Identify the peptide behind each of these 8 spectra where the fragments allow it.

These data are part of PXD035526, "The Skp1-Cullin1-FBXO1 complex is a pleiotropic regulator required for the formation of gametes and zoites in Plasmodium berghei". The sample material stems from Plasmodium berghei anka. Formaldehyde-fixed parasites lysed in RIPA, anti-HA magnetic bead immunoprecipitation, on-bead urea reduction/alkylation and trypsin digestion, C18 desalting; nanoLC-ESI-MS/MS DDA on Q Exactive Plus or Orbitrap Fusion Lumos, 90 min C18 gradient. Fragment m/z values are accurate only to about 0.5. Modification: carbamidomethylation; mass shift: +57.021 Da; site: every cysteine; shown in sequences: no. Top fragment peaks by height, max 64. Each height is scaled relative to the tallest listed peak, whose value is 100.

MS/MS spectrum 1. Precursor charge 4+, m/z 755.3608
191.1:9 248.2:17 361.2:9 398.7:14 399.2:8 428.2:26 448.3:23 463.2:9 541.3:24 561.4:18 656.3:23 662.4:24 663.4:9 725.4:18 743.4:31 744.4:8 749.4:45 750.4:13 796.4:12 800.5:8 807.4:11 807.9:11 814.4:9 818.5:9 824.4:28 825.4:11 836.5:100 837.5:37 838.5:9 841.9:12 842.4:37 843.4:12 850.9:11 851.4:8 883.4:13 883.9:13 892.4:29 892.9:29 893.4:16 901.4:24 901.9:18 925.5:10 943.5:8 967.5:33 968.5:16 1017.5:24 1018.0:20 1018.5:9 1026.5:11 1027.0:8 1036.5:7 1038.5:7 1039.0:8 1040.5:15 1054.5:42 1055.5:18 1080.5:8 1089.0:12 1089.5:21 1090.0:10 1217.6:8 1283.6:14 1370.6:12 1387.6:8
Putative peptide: none found

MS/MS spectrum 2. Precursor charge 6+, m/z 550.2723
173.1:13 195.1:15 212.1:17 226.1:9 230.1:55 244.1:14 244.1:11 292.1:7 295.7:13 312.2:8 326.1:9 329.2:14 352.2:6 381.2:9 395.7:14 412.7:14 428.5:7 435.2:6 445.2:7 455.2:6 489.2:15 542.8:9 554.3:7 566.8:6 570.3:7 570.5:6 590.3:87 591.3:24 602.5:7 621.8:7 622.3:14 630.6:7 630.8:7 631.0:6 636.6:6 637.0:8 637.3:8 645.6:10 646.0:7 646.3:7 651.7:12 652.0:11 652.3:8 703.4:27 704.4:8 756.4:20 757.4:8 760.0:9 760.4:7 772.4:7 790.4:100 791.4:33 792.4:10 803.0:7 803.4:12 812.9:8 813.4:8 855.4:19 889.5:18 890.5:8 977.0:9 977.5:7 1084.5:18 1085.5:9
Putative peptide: no peptide assigned

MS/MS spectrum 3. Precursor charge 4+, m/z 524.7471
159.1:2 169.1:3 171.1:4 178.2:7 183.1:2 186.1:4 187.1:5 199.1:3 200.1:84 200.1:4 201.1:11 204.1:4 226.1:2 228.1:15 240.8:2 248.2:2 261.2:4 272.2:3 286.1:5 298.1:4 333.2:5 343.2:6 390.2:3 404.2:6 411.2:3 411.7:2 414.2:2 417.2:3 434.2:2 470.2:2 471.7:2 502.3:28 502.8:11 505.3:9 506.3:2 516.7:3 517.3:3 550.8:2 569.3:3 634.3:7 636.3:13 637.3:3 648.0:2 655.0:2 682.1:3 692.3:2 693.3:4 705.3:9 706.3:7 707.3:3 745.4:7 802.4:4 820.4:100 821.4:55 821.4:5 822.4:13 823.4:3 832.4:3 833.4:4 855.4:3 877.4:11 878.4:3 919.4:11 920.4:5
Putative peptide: unknown

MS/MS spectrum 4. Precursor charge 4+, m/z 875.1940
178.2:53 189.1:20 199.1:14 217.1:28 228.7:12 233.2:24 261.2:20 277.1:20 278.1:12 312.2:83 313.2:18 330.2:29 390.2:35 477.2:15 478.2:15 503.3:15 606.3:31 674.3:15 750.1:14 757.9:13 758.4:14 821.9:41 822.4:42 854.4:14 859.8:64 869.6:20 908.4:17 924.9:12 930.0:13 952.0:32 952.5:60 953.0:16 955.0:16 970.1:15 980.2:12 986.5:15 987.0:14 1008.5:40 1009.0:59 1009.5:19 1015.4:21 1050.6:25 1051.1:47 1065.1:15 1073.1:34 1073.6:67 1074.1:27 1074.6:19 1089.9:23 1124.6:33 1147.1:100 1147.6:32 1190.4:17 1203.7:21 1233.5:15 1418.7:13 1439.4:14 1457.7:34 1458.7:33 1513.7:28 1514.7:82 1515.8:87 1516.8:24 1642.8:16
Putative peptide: unidentified

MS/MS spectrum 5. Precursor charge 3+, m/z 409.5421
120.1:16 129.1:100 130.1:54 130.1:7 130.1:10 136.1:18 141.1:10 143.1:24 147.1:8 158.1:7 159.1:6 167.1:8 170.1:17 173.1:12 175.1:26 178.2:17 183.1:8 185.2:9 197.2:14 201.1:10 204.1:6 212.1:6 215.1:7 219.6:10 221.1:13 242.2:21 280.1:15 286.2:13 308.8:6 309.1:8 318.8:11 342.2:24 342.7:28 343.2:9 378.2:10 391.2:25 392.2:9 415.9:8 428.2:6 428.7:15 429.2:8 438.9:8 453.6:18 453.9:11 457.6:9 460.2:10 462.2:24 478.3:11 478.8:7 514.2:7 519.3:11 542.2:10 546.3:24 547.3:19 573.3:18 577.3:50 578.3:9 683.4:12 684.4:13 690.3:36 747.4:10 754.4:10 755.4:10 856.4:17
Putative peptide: KIGT[Phospho]GIQ[Deamidated]N[Deamidated]VSK
ID confidence: fairly confident, 95%
Explained peaks: 129.1 y1-18, 147.1 y1, 167.1 y3^2+, 242.2 b2, 415.9 y8-98^2+, 462.2 b4-18, 577.3 y5, 578.3 y5 isotope, 690.3 y6, 747.4 y7

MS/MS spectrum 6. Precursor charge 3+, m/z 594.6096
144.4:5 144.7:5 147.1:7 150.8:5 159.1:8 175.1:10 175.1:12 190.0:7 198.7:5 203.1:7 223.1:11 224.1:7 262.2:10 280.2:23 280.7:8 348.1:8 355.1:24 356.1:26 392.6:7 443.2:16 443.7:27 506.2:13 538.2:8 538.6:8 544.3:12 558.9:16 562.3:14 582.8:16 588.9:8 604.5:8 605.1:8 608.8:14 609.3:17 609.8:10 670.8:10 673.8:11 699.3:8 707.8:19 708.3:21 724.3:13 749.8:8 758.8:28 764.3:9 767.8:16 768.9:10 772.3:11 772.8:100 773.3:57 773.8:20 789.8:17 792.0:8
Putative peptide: HMNTLSNLES[Phospho]LTDVK
ID confidence: doubtful, 35%
Next best: HMNTLSNLESLT[Phospho]DVK, doubtful, 30%; HMNT[Phospho]LSNLESLTDVK, doubtful, 15%; HMNTLS[Phospho]NLESLTDVK, doubtful, 15%
Localization is not certain.
Explained peaks, assuming the first: 147.1 y1, 355.1 a3, 443.7 y8-98^2+, 544.3 y10-98^2+, 562.3 precursor-98^3+, 588.9 precursor-18^3+, 604.5 b10^2+, 724.3 y6-18, 773.3 y7-98

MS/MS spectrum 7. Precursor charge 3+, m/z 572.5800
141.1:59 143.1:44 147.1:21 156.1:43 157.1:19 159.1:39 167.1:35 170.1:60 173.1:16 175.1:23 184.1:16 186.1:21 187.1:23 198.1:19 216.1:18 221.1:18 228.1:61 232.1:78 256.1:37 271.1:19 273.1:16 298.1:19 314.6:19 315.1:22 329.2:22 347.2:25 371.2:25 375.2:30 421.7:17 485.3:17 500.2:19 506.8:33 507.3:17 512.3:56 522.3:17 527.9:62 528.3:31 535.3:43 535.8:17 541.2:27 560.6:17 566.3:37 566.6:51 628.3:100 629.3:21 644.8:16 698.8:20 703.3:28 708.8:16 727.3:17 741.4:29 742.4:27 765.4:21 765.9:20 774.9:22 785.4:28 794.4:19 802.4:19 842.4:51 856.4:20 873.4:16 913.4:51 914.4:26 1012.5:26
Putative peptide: unknown

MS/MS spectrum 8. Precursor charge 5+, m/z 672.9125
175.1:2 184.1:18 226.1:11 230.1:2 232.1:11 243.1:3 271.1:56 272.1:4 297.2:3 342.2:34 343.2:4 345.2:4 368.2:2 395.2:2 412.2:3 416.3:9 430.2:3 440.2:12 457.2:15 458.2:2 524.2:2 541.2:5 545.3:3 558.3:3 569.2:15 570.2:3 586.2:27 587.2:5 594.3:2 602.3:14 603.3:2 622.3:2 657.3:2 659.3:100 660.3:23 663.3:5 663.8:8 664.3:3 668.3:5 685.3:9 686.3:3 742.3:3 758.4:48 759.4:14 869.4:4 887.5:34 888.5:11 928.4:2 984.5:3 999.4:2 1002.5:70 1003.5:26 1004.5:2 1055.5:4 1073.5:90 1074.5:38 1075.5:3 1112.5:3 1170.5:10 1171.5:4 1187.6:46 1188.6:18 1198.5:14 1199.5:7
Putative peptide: unassigned